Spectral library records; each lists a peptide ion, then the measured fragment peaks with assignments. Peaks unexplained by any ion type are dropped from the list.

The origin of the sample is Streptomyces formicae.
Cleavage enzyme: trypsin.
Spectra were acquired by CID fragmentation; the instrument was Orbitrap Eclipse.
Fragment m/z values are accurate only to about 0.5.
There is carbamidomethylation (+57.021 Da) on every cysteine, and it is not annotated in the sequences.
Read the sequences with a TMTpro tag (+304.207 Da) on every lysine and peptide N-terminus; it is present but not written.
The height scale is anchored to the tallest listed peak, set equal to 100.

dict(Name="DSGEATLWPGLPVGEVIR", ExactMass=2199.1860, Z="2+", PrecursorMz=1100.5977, mzs=np.array([420.2, 693.3, 764.4, 769.5, 770.5, 847.3, 865.4, 882.5, 939.6, 950.4, 960.5, 961.4, 978.5, 979.5, 1036.6, 1037.6, 1136.5, 1146.5, 1164.6, 1165.5, 1222.7, 1223.6, 1318.6, 1335.7, 1336.7, 1431.7, 1432.7, 1436.8, 1437.8, 1507.8, 1508.8, 1693.9, 1780.9, 1781.9]), intensities=np.array([7, 9, 7, 24, 4, 4, 11, 3, 4, 3, 13, 3, 33, 5, 100, 22, 12, 4, 53, 11, 34, 9, 3, 10, 3, 12, 4, 9, 3, 10, 5, 3, 14, 5]), assignment=["b1", "b4", "b5", "y7", "y7 isotope", "b6-H2O", "b6", "y8", "y9", "a7", "b7-H2O", "b7-H2O isotope", "b7", "b7 isotope", "y10", "y10 isotope", "a8", "b8-H2O", "b8", "b8 isotope", "y11", "y11 isotope", "b10", "y12", "y12 isotope", "b11", "b11 isotope", "y13", "y13 isotope", "y14", "y14 isotope", "y16", "y17", "y17 isotope"])
Confidence in the match: high

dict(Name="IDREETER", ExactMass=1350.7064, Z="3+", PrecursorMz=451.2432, mzs=np.array([175.1, 345.3, 405.2, 410.7, 418.3, 445.3, 474.3, 524.8, 533.3, 589.3, 663.3]), intensities=np.array([26, 20, 20, 26, 13, 15, 18, 11, 46, 100, 12]), assignment=["y1", "b3 2+", "y3", "y6 2+", "b1", "precursor-H2O 3+", "b5 2+", "b6 2+", "b2", "b7 2+", "y5"])
Confidence in the match: high

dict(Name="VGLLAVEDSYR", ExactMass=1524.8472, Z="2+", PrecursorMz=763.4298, mzs=np.array([376.3, 404.3, 425.2, 540.2, 574.4, 687.5, 754.5, 839.4, 857.6, 952.4, 986.7, 1065.6, 1101.6, 1122.5]), intensities=np.array([14, 36, 51, 17, 20, 28, 18, 16, 23, 20, 14, 14, 78, 100]), assignment=["a1", "b1", "y3", "y4", "b3", "b4", "precursor-H2O 2+", "y7", "b6", "y8", "b7", "y9", "b8", "y10"])
Confidence in the match: high